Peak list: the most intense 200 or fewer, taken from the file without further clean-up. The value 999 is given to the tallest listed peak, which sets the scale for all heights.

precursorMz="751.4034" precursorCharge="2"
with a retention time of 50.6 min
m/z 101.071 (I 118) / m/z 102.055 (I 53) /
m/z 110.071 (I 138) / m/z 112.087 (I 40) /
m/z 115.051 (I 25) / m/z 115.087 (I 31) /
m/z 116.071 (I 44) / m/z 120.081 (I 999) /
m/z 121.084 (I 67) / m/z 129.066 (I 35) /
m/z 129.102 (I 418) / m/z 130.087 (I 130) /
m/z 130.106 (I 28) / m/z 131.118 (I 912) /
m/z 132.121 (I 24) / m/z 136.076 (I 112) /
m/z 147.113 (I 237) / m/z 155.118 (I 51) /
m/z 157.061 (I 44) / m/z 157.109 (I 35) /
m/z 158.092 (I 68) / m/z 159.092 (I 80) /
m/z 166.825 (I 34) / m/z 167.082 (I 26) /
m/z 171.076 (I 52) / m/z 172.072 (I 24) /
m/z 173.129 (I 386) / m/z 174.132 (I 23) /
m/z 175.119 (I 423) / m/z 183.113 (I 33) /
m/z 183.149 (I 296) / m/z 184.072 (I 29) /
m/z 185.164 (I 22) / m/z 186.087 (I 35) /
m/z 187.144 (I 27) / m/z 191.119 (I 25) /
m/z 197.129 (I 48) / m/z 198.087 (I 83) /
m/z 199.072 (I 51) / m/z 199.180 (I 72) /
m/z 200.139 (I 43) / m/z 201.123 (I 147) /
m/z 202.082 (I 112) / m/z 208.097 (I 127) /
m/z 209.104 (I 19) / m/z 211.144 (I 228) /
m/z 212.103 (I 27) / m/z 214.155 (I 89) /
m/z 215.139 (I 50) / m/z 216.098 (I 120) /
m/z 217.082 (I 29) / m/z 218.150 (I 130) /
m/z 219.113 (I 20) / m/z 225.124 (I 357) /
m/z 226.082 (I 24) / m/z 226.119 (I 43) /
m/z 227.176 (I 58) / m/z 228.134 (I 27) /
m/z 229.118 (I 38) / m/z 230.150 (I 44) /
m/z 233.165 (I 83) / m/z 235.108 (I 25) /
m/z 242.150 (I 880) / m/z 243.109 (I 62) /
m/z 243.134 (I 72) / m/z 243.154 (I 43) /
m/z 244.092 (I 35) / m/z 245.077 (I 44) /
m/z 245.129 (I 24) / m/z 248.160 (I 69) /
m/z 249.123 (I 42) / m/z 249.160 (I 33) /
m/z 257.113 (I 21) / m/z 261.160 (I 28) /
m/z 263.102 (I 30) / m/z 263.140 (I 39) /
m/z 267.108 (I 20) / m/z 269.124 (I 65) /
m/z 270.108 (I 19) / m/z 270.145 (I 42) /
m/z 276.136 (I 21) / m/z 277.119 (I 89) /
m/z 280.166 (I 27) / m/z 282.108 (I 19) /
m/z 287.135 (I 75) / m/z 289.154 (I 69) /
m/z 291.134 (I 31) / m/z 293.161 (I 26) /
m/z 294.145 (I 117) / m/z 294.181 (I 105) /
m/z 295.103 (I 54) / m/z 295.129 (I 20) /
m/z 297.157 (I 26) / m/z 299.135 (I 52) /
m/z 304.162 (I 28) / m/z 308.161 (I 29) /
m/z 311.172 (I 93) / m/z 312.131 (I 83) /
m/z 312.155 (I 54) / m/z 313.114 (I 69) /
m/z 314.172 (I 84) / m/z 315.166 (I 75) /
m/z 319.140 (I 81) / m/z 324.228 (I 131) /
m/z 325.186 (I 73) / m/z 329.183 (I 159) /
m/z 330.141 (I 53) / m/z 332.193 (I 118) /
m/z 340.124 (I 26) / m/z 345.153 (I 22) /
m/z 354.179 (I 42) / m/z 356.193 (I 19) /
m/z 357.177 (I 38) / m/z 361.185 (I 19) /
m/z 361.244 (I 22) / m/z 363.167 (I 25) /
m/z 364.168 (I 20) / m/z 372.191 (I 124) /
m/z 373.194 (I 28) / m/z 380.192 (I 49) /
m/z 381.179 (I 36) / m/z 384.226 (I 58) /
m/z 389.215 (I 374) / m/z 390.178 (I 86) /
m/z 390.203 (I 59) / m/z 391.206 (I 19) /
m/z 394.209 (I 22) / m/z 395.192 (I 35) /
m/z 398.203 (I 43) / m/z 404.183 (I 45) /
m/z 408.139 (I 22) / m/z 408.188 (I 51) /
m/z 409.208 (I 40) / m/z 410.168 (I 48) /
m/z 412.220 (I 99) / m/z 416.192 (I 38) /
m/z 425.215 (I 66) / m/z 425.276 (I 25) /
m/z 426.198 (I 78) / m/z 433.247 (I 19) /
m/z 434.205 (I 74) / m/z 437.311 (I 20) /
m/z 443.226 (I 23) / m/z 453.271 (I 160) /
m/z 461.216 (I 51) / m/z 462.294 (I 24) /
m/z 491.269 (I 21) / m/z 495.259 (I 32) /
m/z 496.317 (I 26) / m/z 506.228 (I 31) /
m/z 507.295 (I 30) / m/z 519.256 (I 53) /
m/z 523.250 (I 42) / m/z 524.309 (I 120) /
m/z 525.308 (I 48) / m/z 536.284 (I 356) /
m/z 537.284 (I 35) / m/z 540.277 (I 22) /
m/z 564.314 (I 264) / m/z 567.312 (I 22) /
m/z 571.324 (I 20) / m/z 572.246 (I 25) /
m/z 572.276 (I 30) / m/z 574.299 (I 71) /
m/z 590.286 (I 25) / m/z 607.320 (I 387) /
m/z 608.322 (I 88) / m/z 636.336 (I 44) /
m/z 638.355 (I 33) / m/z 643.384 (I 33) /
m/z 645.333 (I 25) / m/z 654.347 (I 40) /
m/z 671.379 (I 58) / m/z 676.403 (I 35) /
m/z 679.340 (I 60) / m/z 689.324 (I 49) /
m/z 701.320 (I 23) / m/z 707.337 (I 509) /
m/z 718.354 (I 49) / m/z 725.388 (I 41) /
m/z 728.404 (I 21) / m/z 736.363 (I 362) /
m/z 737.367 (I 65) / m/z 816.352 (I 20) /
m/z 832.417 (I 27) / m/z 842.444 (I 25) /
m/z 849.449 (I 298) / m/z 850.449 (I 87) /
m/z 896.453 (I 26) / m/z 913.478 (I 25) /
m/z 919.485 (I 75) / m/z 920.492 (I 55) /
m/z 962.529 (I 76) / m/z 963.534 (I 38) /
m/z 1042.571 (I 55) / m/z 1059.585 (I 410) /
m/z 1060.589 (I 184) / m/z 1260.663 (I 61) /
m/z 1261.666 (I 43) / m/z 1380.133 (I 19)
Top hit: LQSNPLLEAFGNAK (99%)
Calculated mass: 1500.7936 Da
Identified fragments: imm Q 101.071, imm E 102.055, imm F 120.081, imm F 13C 121.084, y1-18 129.102, y1-17 130.087, y1-18 13C 130.106, y1 147.113, internal NA-28 158.092, internal GN 172.072, internal PL-28 183.149, internal SN-18 184.072, internal NA 186.087, internal AF-28 191.119, internal QS-18 198.087, internal LL-28 199.180, y2-18 200.139, y2-17 201.123, internal SN 202.082, internal PL 211.144, internal NP 212.103, a2 214.155, internal LE-28 215.139, internal QS 216.098, y2 218.150, internal AF 219.113, b2-17 225.124, internal LL 227.176, b2 242.150, internal GNA 243.109, internal LE 243.134, b2 13C 243.154, internal AFG 276.136, internal SNP 299.135, b3-18 311.172, internal QSN-18 312.131, b3-17 312.155, internal LEA 314.172, y3-17 315.166, internal FGN 319.140, internal PLL 324.228, internal NPL 325.186, b3 329.183, internal QSN 330.141, y3 332.193, y4-17 372.191, y4-17 13C 373.194, y4 389.215, internal AFGN 390.178, internal SNPL 412.220, b4-18 425.215, b4-17 426.198, b4 443.226, internal PLLE 453.271, y5-17 519.256, b5-17 523.250, internal PLLEA 524.309, internal PLLEA 13C 525.308, y5 536.284, y5 13C 537.284, b5 540.277, y6 607.320, y6 13C 608.322, b6-17 636.336, internal PLLEAF 671.379, y7-18 718.354, y7 736.363, y7 13C 737.367, y8-17 832.417, y8 849.449, y8 13C 850.449, y9 962.529, y9 13C 963.534, y10 1059.585, y10 13C 1060.589, y12 1260.663, y12 13C 1261.666

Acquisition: organism=Homo sapiens. Sample details: clinical group: histologically normal; time: adult; material: B cells; extract: basic reversed-phase peptide fractionation; method: basic reversed-phase fractionation, LTQ Orbitrap Velos; fraction: 17. Fragmentation was carried out by HCD.